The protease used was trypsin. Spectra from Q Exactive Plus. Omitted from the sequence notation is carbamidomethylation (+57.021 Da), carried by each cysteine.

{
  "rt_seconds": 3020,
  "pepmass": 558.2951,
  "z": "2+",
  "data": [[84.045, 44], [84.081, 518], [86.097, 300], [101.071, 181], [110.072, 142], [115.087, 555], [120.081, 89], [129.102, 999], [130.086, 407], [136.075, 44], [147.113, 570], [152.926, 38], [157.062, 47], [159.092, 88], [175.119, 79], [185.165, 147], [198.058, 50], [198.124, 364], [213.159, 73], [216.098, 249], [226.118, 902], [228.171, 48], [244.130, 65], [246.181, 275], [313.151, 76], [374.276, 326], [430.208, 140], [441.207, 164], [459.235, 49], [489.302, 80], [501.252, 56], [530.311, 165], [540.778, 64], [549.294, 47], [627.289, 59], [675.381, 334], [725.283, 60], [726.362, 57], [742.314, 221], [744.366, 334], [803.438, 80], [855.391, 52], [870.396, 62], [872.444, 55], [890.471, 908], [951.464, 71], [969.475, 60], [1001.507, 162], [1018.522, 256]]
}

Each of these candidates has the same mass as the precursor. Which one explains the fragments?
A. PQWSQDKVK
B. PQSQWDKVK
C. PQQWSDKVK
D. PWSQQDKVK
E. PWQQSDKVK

Choice B, PQSQWDKVK. b and y ions with a match: 11 for A, 14 for B, 11 for C, 9 for D and 9 for E.

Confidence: 0.99
Peak labels: Q-NH3 immonium at 84.045, K-NH3 immonium at 84.081, Q immonium at 101.071, y1-H2O at 129.102, y1-NH3 at 130.086, y1 at 147.113, W immonium at 159.092, a2 at 198.124, int QS at 216.098, b2 at 226.118, y2-H2O at 228.171, int DK at 244.130, y2 at 246.181, b3 at 313.151, y3 at 374.276, int WDK at 430.208, b4 at 441.207, y4 at 489.302, y8-NH3 2+ at 501.252, precursor-H2O 2+ at 549.294, b5 at 627.289, y5 at 675.381, b6-NH3 at 725.283, b6 at 742.314, y6 at 803.438, y7 at 890.471, b8-H2O at 951.464, b8 at 969.475, y8-NH3 at 1001.507, y8 at 1018.522